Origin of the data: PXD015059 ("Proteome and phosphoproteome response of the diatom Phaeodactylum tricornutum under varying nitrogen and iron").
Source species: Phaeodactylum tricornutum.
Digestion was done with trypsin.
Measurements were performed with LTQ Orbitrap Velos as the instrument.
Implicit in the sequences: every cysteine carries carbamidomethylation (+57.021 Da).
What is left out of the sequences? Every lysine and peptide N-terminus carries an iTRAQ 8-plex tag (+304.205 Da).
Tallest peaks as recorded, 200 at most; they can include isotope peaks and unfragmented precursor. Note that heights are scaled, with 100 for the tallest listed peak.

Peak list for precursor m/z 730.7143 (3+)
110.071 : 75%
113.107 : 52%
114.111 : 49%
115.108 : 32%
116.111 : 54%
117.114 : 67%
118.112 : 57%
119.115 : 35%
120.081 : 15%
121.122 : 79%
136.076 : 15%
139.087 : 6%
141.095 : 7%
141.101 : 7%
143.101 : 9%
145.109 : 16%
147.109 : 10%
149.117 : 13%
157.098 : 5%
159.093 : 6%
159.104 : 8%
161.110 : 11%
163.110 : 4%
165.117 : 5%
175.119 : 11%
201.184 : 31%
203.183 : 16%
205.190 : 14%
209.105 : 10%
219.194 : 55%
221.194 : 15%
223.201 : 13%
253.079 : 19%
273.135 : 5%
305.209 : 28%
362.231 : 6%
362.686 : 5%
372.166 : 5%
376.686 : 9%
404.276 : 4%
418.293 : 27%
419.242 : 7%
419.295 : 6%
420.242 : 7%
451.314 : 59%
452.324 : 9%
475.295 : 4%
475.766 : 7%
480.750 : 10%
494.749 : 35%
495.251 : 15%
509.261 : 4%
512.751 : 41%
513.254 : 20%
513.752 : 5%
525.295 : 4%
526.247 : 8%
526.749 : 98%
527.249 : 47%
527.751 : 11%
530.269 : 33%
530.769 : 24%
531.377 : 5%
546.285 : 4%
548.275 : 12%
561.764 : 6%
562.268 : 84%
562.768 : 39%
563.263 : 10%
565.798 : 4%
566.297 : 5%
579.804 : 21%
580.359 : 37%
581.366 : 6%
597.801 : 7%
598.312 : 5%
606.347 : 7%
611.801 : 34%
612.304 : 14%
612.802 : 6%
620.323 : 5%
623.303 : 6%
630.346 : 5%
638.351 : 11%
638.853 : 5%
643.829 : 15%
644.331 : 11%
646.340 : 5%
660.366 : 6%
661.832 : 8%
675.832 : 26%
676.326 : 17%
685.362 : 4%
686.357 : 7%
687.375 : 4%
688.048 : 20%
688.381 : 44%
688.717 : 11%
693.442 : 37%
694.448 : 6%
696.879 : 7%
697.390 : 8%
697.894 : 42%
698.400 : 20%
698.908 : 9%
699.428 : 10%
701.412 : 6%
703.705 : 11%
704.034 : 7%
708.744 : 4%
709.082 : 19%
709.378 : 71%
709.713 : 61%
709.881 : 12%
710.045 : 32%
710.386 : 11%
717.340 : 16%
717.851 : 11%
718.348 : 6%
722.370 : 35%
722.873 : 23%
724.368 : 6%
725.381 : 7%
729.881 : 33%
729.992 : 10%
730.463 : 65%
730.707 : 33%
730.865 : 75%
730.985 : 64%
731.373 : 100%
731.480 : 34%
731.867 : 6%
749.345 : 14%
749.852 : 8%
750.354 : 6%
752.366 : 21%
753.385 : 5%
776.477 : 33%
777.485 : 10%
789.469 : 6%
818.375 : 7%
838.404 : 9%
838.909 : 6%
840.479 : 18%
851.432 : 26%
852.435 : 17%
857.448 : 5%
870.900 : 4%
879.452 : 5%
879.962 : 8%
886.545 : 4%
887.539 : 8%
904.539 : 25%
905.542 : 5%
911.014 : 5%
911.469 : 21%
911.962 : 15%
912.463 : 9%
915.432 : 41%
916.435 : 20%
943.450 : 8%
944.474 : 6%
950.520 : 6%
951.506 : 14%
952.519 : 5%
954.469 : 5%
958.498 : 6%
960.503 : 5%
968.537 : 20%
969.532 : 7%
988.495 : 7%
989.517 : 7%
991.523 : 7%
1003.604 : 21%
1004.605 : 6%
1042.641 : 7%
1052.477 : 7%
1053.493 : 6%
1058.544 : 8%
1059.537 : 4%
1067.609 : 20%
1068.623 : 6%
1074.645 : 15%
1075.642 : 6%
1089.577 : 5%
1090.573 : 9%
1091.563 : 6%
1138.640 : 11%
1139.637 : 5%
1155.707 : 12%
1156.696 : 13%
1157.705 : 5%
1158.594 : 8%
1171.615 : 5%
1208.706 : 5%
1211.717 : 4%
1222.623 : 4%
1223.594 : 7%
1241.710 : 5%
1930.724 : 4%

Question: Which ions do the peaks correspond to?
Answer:
| m/z | ion |
|---|---|
| 451.314 | y1 |
| 580.359 | y2 |
| 693.442 | y3 |
| 840.479 | y4 |
| 968.537 | y5 |
| 1067.609 | y6 |
| 1138.640 | y7 |
| 638.351 | y8++ |
| 362.231 | b1 |
| 752.366 | b4 |
| 915.432 | b5 |
| 526.749 | b6++ |
| 562.268 | b7++ |
| 611.801 | b8++ |
| 675.832 | b9++ |
| 749.345 | b10++ |
| 776.477 | y4-CH4SO |
| 904.539 | y5-CH4SO |
| 950.520 | y5-H2O |
| 951.506 | y5-NH3 |
| 475.766 | y5-H2O++ |
| 1003.604 | y6-CH4SO |
| 525.295 | y6-H2O++ |
| 1074.645 | y7-CH4SO |
| 548.275 | b3-H2O |
| 851.432 | b5-CH4SO |
| 988.495 | b6-CH4SO |
| 1158.594 | b8-CH4SO |
| 724.368 | a4 |
| 709.378 | parent-CH4SO+++ |
| 372.166 | YHA internal |
| 110.071 | imm H |
| 136.076 | imm Y |
| 159.093 | imm W |
| 305.209 | tag ion |
| 113.107 | reporter ion |
| 114.111 | reporter ion |
| 115.108 | reporter ion |
| 116.111 | reporter ion |
| 117.114 | reporter ion |
| 118.112 | reporter ion |
| 119.115 | reporter ion |
| 121.122 | reporter ion |
| 527.249 | b6++ isotope |
| 527.751 | b6++ 2nd isotope |
| 562.768 | b7++ isotope |
| 581.366 | y2 isotope |
| 612.304 | b8++ isotope |
| 612.802 | b8++ 2nd isotope |
| 638.853 | y8++ isotope |
| 694.448 | y3 isotope |
| 709.713 | parent-CH4SO+++ isotope |
| 710.045 | parent-CH4SO+++ 2nd isotope |
| 710.386 | parent-CH4SO+++ 3rd isotope |
| 749.852 | b10++ isotope |
| 750.354 | b10++ 2nd isotope |
| 777.485 | y4-CH4SO isotope |
| 852.435 | b5-CH4SO isotope |
| 905.542 | y5-CH4SO isotope |
| 916.435 | b5 isotope |
| 969.532 | y5 isotope |
| 1004.605 | y6-CH4SO isotope |
| 1075.642 | y7-CH4SO isotope |
| 1139.637 | y7 isotope |

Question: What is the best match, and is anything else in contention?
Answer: GM(ox)GWYHAVQM(ox)LEK, probability 99%